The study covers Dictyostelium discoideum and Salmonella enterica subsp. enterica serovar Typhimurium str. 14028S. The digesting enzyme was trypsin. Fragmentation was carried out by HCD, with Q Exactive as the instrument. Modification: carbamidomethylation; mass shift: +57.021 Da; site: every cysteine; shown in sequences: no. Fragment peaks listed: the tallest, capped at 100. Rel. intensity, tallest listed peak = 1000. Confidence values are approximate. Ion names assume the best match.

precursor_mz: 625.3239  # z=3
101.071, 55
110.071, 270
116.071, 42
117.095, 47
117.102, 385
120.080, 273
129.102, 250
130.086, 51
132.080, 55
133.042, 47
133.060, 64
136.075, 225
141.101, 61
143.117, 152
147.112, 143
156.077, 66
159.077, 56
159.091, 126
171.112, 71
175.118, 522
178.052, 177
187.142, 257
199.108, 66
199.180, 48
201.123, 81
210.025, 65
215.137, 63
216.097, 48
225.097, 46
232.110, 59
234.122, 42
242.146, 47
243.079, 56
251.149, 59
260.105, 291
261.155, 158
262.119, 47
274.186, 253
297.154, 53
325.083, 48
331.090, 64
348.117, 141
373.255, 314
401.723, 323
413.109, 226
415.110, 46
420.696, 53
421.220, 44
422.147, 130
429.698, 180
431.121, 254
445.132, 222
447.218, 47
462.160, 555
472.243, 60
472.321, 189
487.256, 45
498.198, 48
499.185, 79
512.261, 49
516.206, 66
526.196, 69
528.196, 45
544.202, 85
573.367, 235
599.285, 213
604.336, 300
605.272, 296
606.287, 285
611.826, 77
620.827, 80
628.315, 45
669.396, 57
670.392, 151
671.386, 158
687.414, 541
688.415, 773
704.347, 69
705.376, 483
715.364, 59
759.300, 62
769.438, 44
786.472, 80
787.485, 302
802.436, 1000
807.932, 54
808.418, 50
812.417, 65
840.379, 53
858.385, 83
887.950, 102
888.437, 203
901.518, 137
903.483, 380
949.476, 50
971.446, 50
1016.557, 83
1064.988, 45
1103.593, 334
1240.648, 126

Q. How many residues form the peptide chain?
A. 16 residues in total.

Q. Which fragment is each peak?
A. immonium Q 101.071, immonium H 110.071, immonium F 120.080, immonium C(cam) 133.042, y1 175.118, a2 232.110, b2 260.105, y7++ 401.723, b7-H2O++ 420.696, int CNF 422.147, b7++ 429.698, int NFIH 512.261, y5 604.336, y11-H2O++ 611.826, y11++ 620.827, y6 705.376, y7 802.436, y14++ 807.932, b7-H2O 840.379, b7 858.385, y15++ 887.950, y8 903.483, y9 1016.557, y10 1103.593, y11 1240.648

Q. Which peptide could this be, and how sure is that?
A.
* VCNFIHSITPTSTQIR (0.99)